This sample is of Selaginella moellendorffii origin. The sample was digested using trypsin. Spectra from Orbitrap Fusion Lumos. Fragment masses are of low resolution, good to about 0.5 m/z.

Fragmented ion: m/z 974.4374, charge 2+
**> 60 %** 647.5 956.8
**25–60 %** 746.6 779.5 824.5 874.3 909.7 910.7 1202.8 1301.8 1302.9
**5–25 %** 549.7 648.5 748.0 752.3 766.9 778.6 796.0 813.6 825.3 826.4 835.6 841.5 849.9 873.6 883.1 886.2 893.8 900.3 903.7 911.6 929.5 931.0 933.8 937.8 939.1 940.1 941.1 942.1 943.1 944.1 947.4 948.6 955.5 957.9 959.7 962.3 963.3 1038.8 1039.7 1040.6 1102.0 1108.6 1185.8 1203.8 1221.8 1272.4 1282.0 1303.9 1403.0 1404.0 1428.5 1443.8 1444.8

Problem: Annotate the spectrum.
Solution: y5 = 647.5; b10 = 1301.8; b10+i = 1302.9; y7 = 909.7; b9 = 1202.8; y6 = 746.6; y5+i = 648.5; b8 = 1039.7; y11 = 1443.8; b9+i = 1203.8; y11+i = 1444.8; y13^2 = 835.6; y8 = 1038.8; b8+i = 1040.6

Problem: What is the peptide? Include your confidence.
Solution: DYLLM[+15.9949]EEEYVTNQER [secure, 99%]